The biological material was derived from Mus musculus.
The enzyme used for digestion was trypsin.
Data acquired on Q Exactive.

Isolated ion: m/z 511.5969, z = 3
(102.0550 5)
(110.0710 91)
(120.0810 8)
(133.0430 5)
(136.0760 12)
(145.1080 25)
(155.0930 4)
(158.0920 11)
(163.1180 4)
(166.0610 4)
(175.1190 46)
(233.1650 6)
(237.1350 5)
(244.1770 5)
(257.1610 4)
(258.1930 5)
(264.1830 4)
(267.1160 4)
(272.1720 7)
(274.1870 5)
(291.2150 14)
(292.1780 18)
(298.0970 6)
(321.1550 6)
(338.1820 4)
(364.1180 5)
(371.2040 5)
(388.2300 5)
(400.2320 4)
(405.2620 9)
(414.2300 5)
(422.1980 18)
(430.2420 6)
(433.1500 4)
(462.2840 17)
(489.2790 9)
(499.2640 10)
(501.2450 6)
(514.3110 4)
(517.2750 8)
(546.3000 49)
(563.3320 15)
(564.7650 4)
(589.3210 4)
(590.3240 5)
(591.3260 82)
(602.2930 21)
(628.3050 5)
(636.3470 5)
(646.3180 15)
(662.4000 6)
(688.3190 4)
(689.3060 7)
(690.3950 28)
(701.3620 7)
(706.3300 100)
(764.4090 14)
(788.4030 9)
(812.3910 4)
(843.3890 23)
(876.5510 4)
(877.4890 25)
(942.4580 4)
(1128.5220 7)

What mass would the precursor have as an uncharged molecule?
It comes to 1531.769 Da, via (m/z − 1.00728) × 3.

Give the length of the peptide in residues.
Peptide length = 12 residues.

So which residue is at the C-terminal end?
Arginine, R.

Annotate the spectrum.
175.1190: y1+ +R | 274.1870: y2+ +V | 388.2300: y3+ +N | 489.2790: y4+ +T | 546.3000: y5+ +G | 706.3300: y6+ +C(+57.02) | 843.3890: y7+ +H | 422.1980: y7++ | 942.4580: y8+ +V | 1128.5220: y10+ +GE | 564.7650: y10++ | 292.1780: b1+ +(+144.10)-F | 405.2620: b2+ +L | 462.2840: b3+ +G | 591.3260: b4+ +E | 690.3950: b5+ +V | 414.2300: b6++ +H | 158.0920: y1-NH3+ | 257.1610: y2-NH3+ | 371.2040: y3-NH3+ | 688.3190: y6-H2O+ | 689.3060: y6-NH3+ | 264.1830: a1+ | 563.3320: a4+ | 662.4000: a5+ | 237.1350: internal VH | 298.0970: internal HC(+57.02) | 433.1500: internal C(+57.02)GTN | 102.0550: E immonium | 110.0710: H immonium | 120.0810: F immonium | 133.0430: C(cam) immonium | 145.1080: cleaved tag

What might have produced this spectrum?
* (+144.10)-FLGEVHC(+57.02)GTNVR 99%

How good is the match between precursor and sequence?
The expected m/z is 511.5969, making the error +0.1 ppm.

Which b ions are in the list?
b1, b2, b3, b4, b5 and b6.

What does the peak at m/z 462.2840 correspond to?
The ion b3+ gives the peak at m/z 462.2840; it corresponds to the first 3 residues (FLG), charge 1+.